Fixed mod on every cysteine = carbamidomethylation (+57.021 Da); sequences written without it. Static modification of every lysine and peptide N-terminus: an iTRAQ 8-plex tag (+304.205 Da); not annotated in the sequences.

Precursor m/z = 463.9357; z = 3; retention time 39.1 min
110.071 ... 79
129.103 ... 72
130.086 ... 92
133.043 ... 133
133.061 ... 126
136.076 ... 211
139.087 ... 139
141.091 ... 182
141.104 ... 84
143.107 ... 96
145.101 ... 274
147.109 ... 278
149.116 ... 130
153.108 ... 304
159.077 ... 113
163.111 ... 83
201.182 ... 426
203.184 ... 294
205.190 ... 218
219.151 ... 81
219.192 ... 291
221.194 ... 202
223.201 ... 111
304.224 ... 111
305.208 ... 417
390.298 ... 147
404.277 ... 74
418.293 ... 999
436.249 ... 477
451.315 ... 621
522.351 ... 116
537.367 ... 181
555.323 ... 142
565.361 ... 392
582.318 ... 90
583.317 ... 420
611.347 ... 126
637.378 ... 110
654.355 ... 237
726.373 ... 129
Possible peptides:
- MFAVDAK	99%
Modifications: only the fixed ones; Formula: C49[13C]14H104N14[15N]2O16S; Calculated mass: 1388.7947 Da; Precursor error: -6.8 ppm; Share of listed intensity explained: 29%; Precursor neutral mass: 1388.785 Da
Peaks accounted for: 451.32 y1 +K | 522.35 y2 +A | 637.38 y3 +D | 436.25 b1 +M | 583.32 b2 +F | 654.36 b3 +A | 555.32 a2 | 305.21 whole tag

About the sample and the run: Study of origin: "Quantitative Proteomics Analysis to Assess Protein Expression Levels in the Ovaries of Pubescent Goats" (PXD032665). In terms of species, the sample is from Capra hircus. The protease here was trypsin. The instrument used was Q Exactive HF.